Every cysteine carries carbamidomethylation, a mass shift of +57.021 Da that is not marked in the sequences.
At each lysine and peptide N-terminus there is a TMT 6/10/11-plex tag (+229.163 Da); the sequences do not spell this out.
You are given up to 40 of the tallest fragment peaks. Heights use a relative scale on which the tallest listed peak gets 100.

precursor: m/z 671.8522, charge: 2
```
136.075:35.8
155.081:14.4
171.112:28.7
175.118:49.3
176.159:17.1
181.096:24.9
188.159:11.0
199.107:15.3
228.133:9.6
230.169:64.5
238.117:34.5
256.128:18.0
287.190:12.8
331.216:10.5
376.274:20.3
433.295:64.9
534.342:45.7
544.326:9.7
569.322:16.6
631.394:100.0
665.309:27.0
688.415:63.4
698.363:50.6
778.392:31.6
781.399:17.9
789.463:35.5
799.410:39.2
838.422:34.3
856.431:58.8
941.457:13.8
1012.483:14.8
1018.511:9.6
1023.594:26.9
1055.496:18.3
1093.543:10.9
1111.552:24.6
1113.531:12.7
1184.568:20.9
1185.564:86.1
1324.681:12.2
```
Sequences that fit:
#1 TSSCLYNIR - 99%
Modifications: only the fixed ones | Formula: C54[13C]4H96N15[15N]O18S | Error: -1.1 ppm | Explained intensity: 25% | Bond coverage: 7 of 8 | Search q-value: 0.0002 | Organism: Nematostella vectensis | Observed mass: 1341.690 Da | Order not fixed by the main ion series: none
Labelled peaks: 230.17 = tag ion, 175.12 = y1, 136.08 = Imm-Y, 838.42 = y6, 778.39 = b5, 665.31 = b4, 1055.50 = b7, 1012.48 = y8, 941.46 = b6, 331.22 = b1

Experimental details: Organism: Nematostella vectensis. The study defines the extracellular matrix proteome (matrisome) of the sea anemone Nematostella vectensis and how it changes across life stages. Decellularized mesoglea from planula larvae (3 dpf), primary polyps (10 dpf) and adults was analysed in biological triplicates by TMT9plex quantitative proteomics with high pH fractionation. Recorded for this sample: material: decellularized mesoglea (extracellular matrix). Proteins were cut into peptides with trypsin. Measurements were performed with Q Exactive as the instrument.